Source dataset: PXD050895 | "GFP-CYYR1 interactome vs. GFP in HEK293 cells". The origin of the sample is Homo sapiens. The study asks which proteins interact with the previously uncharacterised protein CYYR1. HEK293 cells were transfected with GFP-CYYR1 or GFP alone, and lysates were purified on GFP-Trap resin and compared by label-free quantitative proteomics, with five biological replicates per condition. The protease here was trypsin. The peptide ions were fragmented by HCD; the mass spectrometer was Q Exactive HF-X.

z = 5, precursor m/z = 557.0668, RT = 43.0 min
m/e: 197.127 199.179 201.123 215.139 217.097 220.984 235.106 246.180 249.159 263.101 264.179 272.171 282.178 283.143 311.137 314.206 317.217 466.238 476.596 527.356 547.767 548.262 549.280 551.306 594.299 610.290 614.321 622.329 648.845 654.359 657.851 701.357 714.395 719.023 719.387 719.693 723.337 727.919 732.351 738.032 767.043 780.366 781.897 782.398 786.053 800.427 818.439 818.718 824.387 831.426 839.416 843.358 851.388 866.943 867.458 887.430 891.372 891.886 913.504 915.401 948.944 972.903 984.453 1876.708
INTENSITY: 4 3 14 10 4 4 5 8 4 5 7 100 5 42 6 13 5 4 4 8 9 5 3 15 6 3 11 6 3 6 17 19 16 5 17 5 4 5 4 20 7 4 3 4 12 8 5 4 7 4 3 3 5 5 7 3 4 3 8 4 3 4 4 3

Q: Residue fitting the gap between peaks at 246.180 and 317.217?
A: The residue matching the gap of 71.037 is alanine (A), residue mass 71.037.

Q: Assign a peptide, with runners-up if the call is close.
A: YFDGSGGNNHAVEHYRETGYPLAVK (prob. 99%)

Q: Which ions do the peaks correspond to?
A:
246.180,y2
317.217,y3
527.356,y5
264.179,y5^2
648.845,y11^2
781.897,y13^2
831.426,y14^2
866.943,y15^2
719.023,y19^3
738.032,y20^3
767.043,y21^3
786.053,y22^3
824.387,y23^3
311.137,b2
283.143,a2
282.178,int. PLA
782.398,y13^2 isotope
Probable co-eluting peptide: SILVSPTGPSR [z=2] - b2 201.123, b3 314.206, y6 614.321, y7 701.357, y8 800.427, y9 913.504